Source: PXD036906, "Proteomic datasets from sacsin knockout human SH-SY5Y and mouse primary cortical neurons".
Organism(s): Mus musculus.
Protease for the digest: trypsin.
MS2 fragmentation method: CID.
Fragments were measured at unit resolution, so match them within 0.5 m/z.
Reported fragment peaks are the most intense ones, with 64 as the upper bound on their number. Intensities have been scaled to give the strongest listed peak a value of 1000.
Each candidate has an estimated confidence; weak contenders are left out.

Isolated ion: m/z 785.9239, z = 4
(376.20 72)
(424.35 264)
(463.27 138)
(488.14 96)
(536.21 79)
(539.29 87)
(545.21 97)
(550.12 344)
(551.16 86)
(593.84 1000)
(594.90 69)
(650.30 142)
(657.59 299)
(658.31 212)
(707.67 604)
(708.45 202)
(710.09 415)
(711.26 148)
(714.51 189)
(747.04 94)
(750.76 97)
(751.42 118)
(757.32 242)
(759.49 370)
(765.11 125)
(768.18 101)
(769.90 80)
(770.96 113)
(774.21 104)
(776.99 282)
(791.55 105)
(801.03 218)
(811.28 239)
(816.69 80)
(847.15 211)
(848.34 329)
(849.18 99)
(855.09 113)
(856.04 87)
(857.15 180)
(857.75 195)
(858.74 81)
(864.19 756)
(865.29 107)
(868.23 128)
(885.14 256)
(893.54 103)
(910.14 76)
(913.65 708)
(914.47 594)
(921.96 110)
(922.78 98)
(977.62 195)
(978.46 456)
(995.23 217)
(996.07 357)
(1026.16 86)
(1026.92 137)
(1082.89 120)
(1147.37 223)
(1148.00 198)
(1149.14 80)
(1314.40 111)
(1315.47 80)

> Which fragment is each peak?
y1: 376.20
y2: 463.27
y3: 550.12
y4: 710.09
y5: 847.15
y7++: 545.21
y9: 1314.40
y9++: 657.59
y10++: 714.51
y11++: 770.96
y13++: 864.19
y15++: 978.46
y19+++: 885.14
b2: 488.14
b5++: 536.21
b6++: 593.84
b7++: 650.30
b8++: 707.67
b9++: 757.32
b10++: 801.03
b11++: 857.75
b12++: 913.65
b15++: 1082.89
b16++: 1147.37
b19+++: 893.54
b11-H2O++: 848.34
y3 isotope: 551.16
y4 isotope: 711.26
y9 isotope: 1315.47

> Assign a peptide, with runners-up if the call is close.
(+229.16)-EEPK(+229.16)EDIDVSILPQLEHC(+57.02)SSK(+229.16) (99%)

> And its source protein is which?
Gamma-aminobutyric acid type B receptor subunit 1 (Gabbr1, Q9WV18), residues 743 to 763.

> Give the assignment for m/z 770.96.
It is y11++ at m/z 770.96: the last 11 residues (ILPQLEHCSSK), charge 2+.